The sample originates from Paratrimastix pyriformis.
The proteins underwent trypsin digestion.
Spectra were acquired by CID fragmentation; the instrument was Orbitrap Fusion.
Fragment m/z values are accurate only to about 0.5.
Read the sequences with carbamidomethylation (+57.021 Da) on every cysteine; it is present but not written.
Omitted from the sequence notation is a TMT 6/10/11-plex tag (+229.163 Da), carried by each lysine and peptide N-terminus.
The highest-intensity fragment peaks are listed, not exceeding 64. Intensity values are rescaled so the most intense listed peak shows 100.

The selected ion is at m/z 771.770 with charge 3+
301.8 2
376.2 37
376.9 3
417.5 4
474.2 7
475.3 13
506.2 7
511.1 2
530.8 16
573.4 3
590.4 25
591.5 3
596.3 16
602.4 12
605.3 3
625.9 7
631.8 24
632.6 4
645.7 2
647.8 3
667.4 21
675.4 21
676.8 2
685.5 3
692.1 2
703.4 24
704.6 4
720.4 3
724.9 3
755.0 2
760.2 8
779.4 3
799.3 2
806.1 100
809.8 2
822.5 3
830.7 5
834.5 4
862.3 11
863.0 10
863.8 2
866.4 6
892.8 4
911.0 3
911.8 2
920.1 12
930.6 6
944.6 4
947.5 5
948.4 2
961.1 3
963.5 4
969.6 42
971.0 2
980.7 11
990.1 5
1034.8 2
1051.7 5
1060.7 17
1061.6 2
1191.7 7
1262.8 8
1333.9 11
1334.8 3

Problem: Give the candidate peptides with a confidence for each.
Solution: ETLFNLIMAANYLDVK, 99%

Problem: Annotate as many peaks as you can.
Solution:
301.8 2 none
376.2 37 y1
376.9 3 none
417.5 4 none
474.2 7 none
475.3 13 y2
506.2 7 none
511.1 2 none
530.8 16 b7^2
573.4 3 none
590.4 25 y3
591.5 3 y3 13C
596.3 16 b8^2
602.4 12 none
605.3 3 none
625.9 7 none
631.8 24 b9^2
632.6 4 none
645.7 2 none
647.8 3 none
667.4 21 b10^2
675.4 21 y10-NH3^2 or y10-H2O^2
676.8 2 none
685.5 3 y4-H2O
692.1 2 none
703.4 24 y4
704.6 4 y4 13C
720.4 3 b4
724.9 3 none
755.0 2 none
760.2 8 none
779.4 3 none
799.3 2 none
806.1 100 b12^2
809.8 2 none
822.5 3 none
830.7 5 none
834.5 4 b5
862.3 11 b13^2 or y13-H2O^2
863.0 10 none
863.8 2 none
866.4 6 y5
892.8 4 none
911.0 3 b14-H2O^2
911.8 2 none
920.1 12 b14^2
930.6 6 b6-NH3
944.6 4 none
947.5 5 b6
948.4 2 b6 13C
961.1 3 none
963.5 4 y6-NH3
969.6 42 b15^2
971.0 2 none
980.7 11 y6
990.1 5 none
1034.8 2 none
1051.7 5 y7
1060.7 17 b7
1061.6 2 b7 13C
1191.7 7 b8
1262.8 8 b9
1333.9 11 b10
1334.8 3 b10 13C

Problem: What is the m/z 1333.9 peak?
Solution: m/z 1333.9 represents b10, namely the first 10 residues (ETLFNLIMAA), charge 1+.